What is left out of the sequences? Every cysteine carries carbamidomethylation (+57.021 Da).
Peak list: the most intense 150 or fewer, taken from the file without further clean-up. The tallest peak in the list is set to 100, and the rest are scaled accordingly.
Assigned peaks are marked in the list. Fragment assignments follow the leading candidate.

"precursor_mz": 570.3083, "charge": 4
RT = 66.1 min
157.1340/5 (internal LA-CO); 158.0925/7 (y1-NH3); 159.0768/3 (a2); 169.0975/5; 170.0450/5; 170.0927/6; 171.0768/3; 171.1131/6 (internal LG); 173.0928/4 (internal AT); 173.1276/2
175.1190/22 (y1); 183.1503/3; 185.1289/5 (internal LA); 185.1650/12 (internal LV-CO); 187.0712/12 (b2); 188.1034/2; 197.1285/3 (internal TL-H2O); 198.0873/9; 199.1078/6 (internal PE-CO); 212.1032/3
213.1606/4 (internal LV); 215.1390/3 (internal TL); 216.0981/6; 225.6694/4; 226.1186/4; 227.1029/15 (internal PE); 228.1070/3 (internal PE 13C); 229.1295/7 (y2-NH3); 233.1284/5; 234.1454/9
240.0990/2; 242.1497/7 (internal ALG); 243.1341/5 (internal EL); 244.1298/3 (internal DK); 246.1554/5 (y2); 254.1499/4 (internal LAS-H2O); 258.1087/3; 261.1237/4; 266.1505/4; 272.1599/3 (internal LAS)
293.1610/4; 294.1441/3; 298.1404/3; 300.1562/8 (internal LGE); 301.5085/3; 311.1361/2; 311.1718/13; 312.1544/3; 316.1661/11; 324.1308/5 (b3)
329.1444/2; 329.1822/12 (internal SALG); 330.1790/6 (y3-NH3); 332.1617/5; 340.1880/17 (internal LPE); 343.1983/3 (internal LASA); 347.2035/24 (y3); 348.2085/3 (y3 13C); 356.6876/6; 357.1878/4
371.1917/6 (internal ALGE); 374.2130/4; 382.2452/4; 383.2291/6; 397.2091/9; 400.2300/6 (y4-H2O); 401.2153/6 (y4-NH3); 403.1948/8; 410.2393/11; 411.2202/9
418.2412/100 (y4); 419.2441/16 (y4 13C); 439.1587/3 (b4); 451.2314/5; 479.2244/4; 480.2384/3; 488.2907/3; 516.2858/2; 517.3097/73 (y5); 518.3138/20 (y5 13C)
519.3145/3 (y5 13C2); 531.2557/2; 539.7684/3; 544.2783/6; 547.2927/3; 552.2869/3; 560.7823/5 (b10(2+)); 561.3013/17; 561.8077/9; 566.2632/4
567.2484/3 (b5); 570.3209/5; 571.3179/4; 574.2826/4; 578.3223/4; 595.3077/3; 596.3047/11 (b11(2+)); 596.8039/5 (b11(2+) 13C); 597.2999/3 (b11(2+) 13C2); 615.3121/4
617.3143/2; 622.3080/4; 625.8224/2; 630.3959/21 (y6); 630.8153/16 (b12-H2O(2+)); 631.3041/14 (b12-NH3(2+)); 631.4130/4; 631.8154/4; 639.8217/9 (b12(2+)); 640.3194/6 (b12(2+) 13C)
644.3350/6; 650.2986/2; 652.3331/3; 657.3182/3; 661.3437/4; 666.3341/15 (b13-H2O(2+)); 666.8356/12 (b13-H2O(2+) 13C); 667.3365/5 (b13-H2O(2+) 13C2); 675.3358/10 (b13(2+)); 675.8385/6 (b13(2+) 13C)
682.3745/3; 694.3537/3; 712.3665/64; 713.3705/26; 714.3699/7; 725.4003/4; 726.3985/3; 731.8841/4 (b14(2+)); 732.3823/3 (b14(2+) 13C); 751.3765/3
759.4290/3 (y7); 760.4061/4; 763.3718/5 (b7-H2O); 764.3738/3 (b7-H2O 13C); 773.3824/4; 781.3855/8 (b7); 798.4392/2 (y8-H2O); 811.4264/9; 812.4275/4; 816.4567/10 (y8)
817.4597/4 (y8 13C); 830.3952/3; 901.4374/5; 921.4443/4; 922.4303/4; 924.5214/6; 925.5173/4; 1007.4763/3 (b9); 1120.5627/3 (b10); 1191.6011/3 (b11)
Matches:
1. DAHDKTLPELASALGELVATAR - 99%
PTMs: none
Theoretical neutral mass: 2277.1965 Da
Explained intensity: 58%
Cleavages seen: 18 of 21
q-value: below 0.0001

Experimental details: organism=Streptomyces peucetius subsp. caesius. The enzyme used for digestion was trypsin. Spectra were recorded on Q Exactive HF using HCD fragmentation.